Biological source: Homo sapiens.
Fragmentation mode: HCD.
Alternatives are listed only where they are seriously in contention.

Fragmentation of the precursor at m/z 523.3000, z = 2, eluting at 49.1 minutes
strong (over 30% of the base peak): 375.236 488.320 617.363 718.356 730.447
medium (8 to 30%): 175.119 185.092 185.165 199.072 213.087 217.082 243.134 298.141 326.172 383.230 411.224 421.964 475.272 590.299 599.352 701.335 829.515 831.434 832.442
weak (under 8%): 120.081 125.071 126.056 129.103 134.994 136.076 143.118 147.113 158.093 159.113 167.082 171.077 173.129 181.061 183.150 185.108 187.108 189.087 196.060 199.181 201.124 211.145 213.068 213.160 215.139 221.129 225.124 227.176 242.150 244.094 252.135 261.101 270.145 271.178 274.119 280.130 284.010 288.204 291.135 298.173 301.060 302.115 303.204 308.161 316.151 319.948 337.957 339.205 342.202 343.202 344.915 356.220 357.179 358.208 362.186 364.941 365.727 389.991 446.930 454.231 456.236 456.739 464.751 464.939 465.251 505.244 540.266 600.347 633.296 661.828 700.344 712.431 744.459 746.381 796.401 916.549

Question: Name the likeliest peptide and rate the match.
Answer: ESVLELSLR, probability 99%

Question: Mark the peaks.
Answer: y5 at 617.363, y6 at 730.447, y4 at 488.320, y3 at 375.236, b2-H2O at 199.072, b3-H2O at 298.141, y7 at 829.515, y1 at 175.119, int LE at 243.134, b2 at 217.082, b4-H2O at 411.224, y5-H2O at 599.352, int VL-CO at 185.165, b3 at 316.151, a2 at 189.087, int LE-CO at 215.139, int SV-CO at 159.113, y2 at 288.204, int VL at 213.160, y3-NH3 at 358.208, y8 at 916.549, y1-NH3 at 158.093, int SV at 187.108, b5-H2O at 540.266, y2-NH3 at 271.178, y6(2+) at 365.727, int LS at 201.124, int VLE at 342.202, y6-H2O at 712.431, int LE-H2O at 225.124, int LS-CO at 173.129, int LEL at 356.220

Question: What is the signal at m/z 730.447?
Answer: m/z 730.447 corresponds to y6, i.e. the last 6 residues (LELSLR), charge 1+.

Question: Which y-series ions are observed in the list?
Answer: y1, y2, y3, y4, y5, y6, y7 and y8.